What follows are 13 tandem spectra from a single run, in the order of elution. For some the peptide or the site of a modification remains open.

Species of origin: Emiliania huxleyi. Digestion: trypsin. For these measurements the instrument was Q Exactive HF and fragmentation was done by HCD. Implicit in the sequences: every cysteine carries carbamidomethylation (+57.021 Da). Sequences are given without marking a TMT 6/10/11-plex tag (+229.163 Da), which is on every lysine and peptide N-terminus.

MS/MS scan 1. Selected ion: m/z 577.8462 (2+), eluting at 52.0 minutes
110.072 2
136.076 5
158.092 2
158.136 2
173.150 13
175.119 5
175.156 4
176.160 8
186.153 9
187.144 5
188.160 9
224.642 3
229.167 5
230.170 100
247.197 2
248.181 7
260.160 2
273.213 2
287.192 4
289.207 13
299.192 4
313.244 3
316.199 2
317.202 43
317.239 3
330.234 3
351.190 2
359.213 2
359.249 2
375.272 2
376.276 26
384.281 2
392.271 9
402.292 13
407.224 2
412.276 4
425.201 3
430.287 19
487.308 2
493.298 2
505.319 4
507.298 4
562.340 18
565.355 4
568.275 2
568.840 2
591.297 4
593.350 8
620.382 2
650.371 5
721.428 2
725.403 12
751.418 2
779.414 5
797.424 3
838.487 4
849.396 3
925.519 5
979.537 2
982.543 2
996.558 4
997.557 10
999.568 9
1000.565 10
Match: none found

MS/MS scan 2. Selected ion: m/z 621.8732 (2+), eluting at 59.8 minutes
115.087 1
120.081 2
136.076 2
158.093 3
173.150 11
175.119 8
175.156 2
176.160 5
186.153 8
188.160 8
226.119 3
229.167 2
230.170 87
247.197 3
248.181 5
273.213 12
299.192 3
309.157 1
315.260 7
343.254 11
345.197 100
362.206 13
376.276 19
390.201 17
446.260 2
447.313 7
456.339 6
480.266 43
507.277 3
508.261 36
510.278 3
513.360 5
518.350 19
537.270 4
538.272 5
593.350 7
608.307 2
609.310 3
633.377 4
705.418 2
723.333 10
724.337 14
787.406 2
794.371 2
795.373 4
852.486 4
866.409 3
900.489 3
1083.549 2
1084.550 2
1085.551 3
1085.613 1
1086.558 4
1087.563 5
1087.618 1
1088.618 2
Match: LLGPQTGATR 0.60
Assigned peaks: 175.12 = y1, 787.41 = y8, 900.49 = y9, 343.25 = b1, 456.34 = b2, 513.36 = b3, 158.09 = y1-NH3, 315.26 = a1, 230.17 = cleaved tag

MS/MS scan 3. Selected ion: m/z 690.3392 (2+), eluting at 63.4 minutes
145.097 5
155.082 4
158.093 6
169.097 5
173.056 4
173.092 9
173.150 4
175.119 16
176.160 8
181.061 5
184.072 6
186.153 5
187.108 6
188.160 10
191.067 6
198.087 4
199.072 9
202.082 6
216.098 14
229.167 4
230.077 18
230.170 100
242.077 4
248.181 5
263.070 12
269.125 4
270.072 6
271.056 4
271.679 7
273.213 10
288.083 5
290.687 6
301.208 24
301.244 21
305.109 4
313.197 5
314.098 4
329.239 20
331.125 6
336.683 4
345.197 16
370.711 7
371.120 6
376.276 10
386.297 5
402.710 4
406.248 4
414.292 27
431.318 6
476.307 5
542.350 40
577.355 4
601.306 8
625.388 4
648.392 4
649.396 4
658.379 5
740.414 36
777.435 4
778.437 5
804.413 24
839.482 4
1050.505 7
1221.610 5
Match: ALQM[Oxidation]DVATNDG 0.80
Assigned peaks: 191.07 = y2, 305.11 = y3, 301.21 = b1, 414.29 = b2, 542.35 = b3, 804.41 = b5, 173.06 = y2-H2O, 288.08 = y3-NH3, 625.39 = b4-CH4SO, 740.41 = b5-CH4SO, 839.48 = b6-CH4SO, 273.21 = a1, 386.30 = a2, 331.13 = internal TND, 230.17 = cleaved tag

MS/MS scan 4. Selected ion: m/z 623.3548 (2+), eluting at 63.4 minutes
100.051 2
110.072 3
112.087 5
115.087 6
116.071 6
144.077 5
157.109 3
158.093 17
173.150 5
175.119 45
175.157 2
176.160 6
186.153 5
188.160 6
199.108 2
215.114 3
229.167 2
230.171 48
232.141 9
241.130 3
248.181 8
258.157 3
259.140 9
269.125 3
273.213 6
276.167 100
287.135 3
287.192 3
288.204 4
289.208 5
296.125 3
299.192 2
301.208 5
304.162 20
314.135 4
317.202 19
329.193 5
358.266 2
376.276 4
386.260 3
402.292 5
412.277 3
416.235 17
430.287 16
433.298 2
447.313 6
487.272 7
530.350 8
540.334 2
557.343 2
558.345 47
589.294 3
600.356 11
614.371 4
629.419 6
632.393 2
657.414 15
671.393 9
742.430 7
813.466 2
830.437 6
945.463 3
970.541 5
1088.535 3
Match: SLQVPTDTR 0.85
Calculated mass: 1244.6928 Da | Bond coverage: 6 of 8
Assigned peaks: 175.12 = y1, 276.17 = y2, 589.29 = y5, 317.20 = b1, 430.29 = b2, 558.35 = b3, 657.41 = b4, 970.54 = b7, 157.11 = y1-H2O, 158.09 = y1-NH3, 258.16 = y2-H2O, 259.14 = y2-NH3, 412.28 = b2-H2O, 540.33 = b3-H2O, 289.21 = a1, 402.29 = a2, 530.35 = a3, 629.42 = a4, 199.11 = internal PT, 296.13 = internal PTD-H2O, 314.14 = internal PTD, 112.09 = immonium R-NH3, 230.17 = cleaved tag

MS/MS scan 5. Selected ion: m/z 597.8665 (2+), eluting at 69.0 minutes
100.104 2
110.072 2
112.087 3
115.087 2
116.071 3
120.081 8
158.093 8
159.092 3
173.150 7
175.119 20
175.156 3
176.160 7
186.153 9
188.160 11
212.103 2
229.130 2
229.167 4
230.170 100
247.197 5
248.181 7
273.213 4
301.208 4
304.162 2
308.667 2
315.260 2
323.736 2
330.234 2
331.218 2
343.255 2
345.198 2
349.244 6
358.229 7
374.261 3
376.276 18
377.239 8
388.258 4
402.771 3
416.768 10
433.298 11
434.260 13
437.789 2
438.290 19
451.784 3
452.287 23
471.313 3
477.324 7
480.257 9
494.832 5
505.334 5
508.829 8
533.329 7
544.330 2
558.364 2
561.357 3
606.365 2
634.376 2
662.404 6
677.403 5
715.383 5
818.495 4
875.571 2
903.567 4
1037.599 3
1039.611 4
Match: FGVTQGK 0.90
Calculated mass: 1193.7174 Da | Bond coverage: 6 of 6 | Taxon: Emiliania huxleyi
Assigned peaks: 376.28 = y1, 433.30 = y2, 561.36 = y3, 662.40 = y4, 818.50 = y6, 377.24 = b1, 434.26 = b2, 533.33 = b3, 634.38 = b4, 544.33 = y3-NH3, 349.24 = a1, 505.33 = a3, 120.08 = immonium F, 230.17 = cleaved tag

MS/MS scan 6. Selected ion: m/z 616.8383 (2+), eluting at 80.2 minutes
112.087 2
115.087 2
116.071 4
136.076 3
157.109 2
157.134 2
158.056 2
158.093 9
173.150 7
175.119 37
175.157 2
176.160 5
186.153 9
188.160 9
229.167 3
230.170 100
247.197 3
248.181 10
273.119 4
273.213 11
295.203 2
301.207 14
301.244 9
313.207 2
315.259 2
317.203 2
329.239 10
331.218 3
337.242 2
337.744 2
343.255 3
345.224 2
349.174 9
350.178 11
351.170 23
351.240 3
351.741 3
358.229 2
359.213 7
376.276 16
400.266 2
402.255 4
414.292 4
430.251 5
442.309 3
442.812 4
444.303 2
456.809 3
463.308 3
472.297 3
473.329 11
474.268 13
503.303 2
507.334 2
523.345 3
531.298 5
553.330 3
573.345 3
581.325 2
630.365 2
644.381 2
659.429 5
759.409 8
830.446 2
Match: AETIDALDR 0.90
Calculated mass: 1231.6611 Da | Bond coverage: 7 of 8 | Taxon: Emiliania huxleyi
Assigned peaks: 175.12 = y1, 474.27 = y4, 301.21 = b1, 430.25 = b2, 531.30 = b3, 644.38 = b4, 759.41 = b5, 830.45 = b6, 157.11 = y1-H2O, 158.09 = y1-NH3, 273.12 = y2-NH3, 273.21 = a1, 402.26 = a2, 503.30 = a3, 112.09 = immonium R-NH3, 230.17 = cleaved tag

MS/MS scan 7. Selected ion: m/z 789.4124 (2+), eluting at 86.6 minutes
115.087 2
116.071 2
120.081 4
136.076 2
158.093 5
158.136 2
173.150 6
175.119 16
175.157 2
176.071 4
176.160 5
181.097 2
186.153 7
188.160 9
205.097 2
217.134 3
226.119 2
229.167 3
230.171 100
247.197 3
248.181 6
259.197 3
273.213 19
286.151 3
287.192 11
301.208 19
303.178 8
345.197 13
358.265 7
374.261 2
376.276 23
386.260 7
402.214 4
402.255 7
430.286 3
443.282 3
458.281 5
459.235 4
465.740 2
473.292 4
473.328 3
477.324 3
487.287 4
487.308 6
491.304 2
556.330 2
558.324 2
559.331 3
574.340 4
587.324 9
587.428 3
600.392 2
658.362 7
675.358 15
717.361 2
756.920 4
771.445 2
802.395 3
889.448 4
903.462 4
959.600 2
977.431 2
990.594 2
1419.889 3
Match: ATATVDDAGAGPFR 0.85
Calculated mass: 1576.8048 Da | Bond coverage: 6 of 13 | Taxon: Emiliania huxleyi
Assigned peaks: 175.12 = y1, 675.36 = y7, 301.21 = b1, 402.26 = b2, 473.29 = b3, 574.34 = b4, 903.46 = b7, 158.09 = y1-NH3, 402.21 = y3-NH3, 459.24 = y4-NH3, 556.33 = b4-H2O, 273.21 = a1, 374.26 = a2, 226.12 = internal AGP, 120.08 = immonium F, 230.17 = cleaved tag

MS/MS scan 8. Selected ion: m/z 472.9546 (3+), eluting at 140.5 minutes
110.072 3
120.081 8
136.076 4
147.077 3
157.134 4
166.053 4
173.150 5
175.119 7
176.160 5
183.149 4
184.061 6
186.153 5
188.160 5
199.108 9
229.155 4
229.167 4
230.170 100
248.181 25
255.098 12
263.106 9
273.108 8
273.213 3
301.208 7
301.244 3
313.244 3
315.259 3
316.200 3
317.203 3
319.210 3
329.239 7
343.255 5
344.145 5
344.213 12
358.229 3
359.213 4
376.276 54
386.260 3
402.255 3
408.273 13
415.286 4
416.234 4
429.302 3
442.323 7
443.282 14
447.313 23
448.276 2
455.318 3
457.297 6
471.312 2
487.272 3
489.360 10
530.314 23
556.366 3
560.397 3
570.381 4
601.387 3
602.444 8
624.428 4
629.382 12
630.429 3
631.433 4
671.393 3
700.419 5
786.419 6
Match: LGGVDDALAK 0.99
Calculated mass: 1415.8390 Da | Bond coverage: 8 of 9 | Taxon: Emiliania huxleyi
Assigned peaks: 376.28 = y1, 447.31 = y2, 560.40 = y3, 631.43 = y4, 343.26 = b1, 457.30 = b3, 556.37 = b4, 671.39 = b5, 786.42 = b6, 315.26 = a1, 429.30 = a3, 230.17 = cleaved tag

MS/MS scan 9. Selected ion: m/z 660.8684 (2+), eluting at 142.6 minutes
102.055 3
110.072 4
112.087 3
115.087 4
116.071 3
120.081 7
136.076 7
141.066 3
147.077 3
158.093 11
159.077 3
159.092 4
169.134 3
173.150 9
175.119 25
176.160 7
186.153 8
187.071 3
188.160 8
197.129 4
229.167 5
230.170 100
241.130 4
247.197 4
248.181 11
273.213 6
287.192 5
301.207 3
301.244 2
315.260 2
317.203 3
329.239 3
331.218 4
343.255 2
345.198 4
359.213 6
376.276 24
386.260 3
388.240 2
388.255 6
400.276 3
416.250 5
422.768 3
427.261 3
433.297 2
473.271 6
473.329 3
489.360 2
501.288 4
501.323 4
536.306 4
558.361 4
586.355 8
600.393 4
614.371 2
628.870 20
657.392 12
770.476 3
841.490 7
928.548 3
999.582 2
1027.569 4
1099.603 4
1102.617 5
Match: WGLALTGAM[Oxidation]R 0.90
Calculated mass: 1319.7223 Da | Bond coverage: 8 of 9 | Taxon: Emiliania huxleyi
Assigned peaks: 175.12 = y1, 416.25 = b1, 473.27 = b2, 586.36 = b3, 657.39 = b4, 770.48 = b5, 928.55 = b7, 999.58 = b8, 158.09 = y1-NH3, 841.49 = y9-CH4SO, 388.26 = a1, 558.36 = a3, 628.87 = prec-CH4SO^2, 112.09 = immonium R-NH3, 159.09 = immonium W, 230.17 = cleaved tag

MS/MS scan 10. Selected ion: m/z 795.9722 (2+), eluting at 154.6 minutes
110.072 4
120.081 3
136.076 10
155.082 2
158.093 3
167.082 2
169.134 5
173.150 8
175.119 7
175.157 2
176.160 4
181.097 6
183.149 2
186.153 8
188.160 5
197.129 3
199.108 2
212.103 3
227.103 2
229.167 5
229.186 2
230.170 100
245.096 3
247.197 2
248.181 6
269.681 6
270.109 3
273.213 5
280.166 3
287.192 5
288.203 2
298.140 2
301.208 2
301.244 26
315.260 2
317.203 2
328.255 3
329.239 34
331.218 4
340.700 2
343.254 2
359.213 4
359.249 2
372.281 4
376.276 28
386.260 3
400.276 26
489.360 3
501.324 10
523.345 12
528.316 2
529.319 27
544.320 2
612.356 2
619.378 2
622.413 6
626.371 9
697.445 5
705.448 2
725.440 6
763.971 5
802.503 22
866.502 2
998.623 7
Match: VAEPVPM[Oxidation]VFK 0.98
Calculated mass: 1589.9257 Da | Bond coverage: 8 of 9 | Taxon: Emiliania huxleyi
Assigned peaks: 376.28 = y1, 523.35 = y2, 622.41 = y3, 866.50 = y5, 329.24 = b1, 400.28 = b2, 529.32 = b3, 626.37 = b4, 725.44 = b5, 359.25 = y1-NH3, 705.45 = y4-CH4SO, 802.50 = y5-CH4SO, 998.62 = y7-CH4SO, 301.24 = a1, 372.28 = a2, 501.32 = a3, 697.45 = a5, 763.97 = prec-CH4SO^2, 298.14 = internal AEP, 120.08 = immonium F, 230.17 = cleaved tag

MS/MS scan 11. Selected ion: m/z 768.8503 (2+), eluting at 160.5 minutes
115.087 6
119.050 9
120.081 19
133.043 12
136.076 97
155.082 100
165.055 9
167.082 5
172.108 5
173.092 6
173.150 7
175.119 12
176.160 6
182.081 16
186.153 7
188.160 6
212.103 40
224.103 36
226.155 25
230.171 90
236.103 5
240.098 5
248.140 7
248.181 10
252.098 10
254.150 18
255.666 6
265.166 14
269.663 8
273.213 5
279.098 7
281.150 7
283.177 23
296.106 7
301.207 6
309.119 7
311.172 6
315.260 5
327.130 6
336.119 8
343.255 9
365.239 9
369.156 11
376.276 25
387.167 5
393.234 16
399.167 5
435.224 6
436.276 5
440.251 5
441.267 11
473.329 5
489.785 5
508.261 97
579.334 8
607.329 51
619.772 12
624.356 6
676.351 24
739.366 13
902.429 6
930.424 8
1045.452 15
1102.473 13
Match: YDVCYDGPGVY 0.95
Calculated mass: 1535.6805 Da | Bond coverage: 8 of 10
Assigned peaks: 182.08 = y1, 281.15 = y2, 435.22 = y4, 393.23 = b1, 508.26 = b2, 607.33 = b3, 930.42 = b5, 1045.45 = b6, 1102.47 = b7, 365.24 = a1, 579.33 = a3, 902.43 = a5, 212.10 = internal GPG, 254.15 = internal PGV, 311.17 = internal GPGV, 327.13 = internal DGPG, 336.12 = internal YDG, 133.04 = immonium C(cam), 136.08 = immonium Y, 230.17 = cleaved tag

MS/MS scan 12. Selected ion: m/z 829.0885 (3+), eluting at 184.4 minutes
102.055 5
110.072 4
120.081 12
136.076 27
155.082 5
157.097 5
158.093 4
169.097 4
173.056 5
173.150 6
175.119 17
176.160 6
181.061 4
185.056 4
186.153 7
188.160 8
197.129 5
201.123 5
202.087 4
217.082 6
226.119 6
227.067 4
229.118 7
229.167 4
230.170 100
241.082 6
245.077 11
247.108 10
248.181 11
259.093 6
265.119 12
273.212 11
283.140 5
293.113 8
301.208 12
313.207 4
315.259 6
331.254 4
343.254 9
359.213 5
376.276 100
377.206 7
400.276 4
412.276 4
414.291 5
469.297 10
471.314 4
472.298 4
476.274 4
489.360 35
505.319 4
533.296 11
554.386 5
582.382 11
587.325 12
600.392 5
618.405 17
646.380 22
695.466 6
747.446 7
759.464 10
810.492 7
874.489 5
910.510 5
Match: M[Oxidation]VGLLDEDGDGVEYEELK 0.99
Calculated mass: 2484.2347 Da | Bond coverage: 11 of 17 | Taxon: Emiliania huxleyi
Assigned peaks: 376.28 = y1, 489.36 = y2, 618.41 = y3, 747.45 = y4, 910.51 = y5, 377.21 = b1, 476.27 = b2, 533.30 = b3, 646.38 = b4, 759.46 = b5, 874.49 = b6, 600.39 = y3-H2O, 412.28 = b2-CH4SO, 469.30 = b3-CH4SO, 582.38 = b4-CH4SO, 695.47 = b5-CH4SO, 810.49 = b6-CH4SO, 102.06 = immonium E, 136.08 = immonium Y, 230.17 = cleaved tag

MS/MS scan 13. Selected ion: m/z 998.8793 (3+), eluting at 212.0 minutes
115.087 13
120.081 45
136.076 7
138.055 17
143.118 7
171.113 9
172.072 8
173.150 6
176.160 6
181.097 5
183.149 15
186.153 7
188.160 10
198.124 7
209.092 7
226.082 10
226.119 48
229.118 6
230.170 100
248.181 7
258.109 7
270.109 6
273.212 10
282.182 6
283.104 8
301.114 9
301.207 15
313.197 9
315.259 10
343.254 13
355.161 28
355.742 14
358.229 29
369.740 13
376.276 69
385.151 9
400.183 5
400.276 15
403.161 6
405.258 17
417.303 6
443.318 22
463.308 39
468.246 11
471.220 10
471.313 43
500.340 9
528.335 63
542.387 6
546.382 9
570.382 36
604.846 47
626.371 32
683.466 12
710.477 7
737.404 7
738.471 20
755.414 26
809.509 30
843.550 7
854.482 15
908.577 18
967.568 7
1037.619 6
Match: not identified